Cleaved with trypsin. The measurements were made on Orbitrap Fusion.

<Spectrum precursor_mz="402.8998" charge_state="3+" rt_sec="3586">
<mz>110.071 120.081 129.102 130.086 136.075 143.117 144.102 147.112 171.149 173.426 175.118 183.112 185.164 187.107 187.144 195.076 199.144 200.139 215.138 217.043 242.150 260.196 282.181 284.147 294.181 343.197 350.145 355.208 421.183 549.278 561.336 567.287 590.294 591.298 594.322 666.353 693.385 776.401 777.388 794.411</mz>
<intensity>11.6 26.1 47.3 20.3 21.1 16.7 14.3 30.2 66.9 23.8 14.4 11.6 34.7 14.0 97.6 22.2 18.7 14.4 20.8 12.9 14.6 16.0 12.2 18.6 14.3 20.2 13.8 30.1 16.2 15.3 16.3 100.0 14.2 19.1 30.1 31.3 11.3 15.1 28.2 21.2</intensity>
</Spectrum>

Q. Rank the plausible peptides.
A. VVTIQVPDHAK
Estimated probability: 99%

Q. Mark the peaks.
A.
y1: 147.112
y3: 355.208
y5: 567.287
y5++: 284.147
y6: 666.353
y7: 794.411
b2: 199.144
y1-H2O: 129.102
y1-NH3: 130.086
y2-H2O: 200.139
y5-H2O: 549.278
y7-H2O: 776.401
y7-NH3: 777.388
b3-H2O: 282.181
a2: 171.149
TI-CO internal: 187.144
TI internal: 215.138
IQ internal: 242.150
TIQ internal: 343.197
PDH internal: 350.145
PDHA internal: 421.183
H immonium: 110.071

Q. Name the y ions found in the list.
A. y1, y3, y5, y6 and y7.

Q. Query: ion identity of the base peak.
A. At m/z 567.287: y5, corresponding to the last 5 residues (PDHAK), charge 1+.